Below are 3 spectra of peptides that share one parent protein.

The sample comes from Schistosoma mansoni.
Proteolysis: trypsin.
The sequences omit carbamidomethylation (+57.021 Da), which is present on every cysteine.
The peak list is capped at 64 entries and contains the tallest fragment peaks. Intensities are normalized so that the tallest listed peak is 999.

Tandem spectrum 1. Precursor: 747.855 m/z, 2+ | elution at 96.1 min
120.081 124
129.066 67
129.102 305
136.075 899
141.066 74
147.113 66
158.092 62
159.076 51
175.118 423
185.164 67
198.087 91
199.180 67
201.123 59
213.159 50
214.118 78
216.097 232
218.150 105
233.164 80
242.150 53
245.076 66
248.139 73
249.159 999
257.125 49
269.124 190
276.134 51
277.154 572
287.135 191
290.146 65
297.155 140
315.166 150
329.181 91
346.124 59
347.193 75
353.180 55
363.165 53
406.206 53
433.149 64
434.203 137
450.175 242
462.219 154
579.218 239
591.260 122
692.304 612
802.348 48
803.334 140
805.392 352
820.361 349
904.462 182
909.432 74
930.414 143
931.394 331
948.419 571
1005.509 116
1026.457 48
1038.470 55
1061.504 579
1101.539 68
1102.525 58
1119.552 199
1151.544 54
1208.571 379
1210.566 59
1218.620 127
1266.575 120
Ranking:
  ASQFLQQLECDR (prob. 99%)
Peak annotations: immonium F at 120.081, b2-H2O at 141.066, y1-NH3 at 158.092, b2 at 159.076, y1 at 175.118, internal SQ-H2O at 198.087, internal SQ at 216.097, internal LQ at 242.150, internal QF-CO at 248.139, internal QQ at 257.125, b3-H2O at 269.124, internal QF at 276.134, b3 at 287.135, y2 at 290.146, internal SQF at 363.165, a4 at 406.206, y3-NH3 at 433.149, b4 at 434.203, y3 at 450.175, y4 at 579.218, y5 at 692.304, y6-H2O at 802.348, y6-NH3 at 803.334, y6 at 820.361, y7-H2O at 930.414, y7-NH3 at 931.394, y7 at 948.419, y8 at 1061.504, y9 at 1208.571
Further peaks fit a co-eluting peptide: YLVNTVLTEDEAK, 2+, precursor 747.89. Ions: y1 at 147.113, y2 at 218.150, b2 at 277.154, y3 at 347.193, y4 at 462.219, y5 at 591.260, y7 at 805.392, y8 at 904.462, y9 at 1005.509, y10 at 1119.552, y11 at 1218.620

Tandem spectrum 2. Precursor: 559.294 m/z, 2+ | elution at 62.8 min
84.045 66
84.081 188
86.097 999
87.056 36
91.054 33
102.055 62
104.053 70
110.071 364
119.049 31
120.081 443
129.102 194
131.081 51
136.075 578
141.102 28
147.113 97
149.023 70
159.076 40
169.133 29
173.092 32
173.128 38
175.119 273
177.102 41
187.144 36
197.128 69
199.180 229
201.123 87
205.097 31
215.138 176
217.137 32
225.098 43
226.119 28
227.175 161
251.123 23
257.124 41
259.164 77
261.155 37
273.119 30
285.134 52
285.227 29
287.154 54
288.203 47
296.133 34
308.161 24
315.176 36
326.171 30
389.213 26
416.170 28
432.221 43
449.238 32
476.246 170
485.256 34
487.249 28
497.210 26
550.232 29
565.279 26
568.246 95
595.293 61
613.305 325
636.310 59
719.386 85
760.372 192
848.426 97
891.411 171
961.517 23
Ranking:
  LLMFHSVDR (prob. 99%)
Peak annotations: immonium L/I at 86.097, immonium M at 104.053, immonium H at 110.071, immonium F at 120.081, y1 at 175.119, a2 at 199.180, internal HS at 225.098, b2 at 227.175, y2-NH3 at 273.119, internal FH at 285.134, y3 at 389.213, y4 at 476.246, y5-H2O at 595.293, y5 at 613.305, y6 at 760.372, y7 at 891.411
Further peaks fit a co-eluting peptide: SAHSNAYFYGFGNNK, 3+, precursor 559.59. Ions: y1 at 147.113, b2 at 159.076, y2 at 261.155, b3 at 296.133, y4 at 432.221, b5 at 497.210, b6 at 568.246, y6 at 636.310

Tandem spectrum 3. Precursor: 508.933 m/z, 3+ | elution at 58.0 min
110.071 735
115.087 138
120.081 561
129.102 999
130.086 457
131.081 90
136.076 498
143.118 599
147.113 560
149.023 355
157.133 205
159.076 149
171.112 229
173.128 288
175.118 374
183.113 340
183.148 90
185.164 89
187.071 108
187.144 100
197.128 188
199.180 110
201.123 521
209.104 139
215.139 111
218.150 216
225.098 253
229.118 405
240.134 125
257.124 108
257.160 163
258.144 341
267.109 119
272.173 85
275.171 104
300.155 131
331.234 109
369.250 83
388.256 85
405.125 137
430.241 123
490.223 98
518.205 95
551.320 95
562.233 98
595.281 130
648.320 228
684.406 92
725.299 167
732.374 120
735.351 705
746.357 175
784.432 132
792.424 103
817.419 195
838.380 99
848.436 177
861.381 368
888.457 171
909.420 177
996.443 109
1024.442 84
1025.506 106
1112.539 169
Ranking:
  LDALSHAHEYLQK (prob. 99%)
Peak annotations: immonium H at 110.071, y1-H2O at 129.102, y1-NH3 at 130.086, immonium Y at 136.076, y1 at 147.113, a2 at 201.123, b2 at 229.118, y2-H2O at 257.160, y2-NH3 at 258.144, y2 at 275.171, b3 at 300.155, y3 at 388.256, y4 at 551.320, y6 at 817.419, y7 at 888.457, y8 at 1025.506, y9 at 1112.539

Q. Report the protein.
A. Putative gelsolin (G4VIJ1).

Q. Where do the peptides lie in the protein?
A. LLMFHSVDR (168-176), ASQFLQQLECDR (221-232), LDALSHAHEYLQK (327-339).

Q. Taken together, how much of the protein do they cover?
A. Covered residues: 34/364 (9%).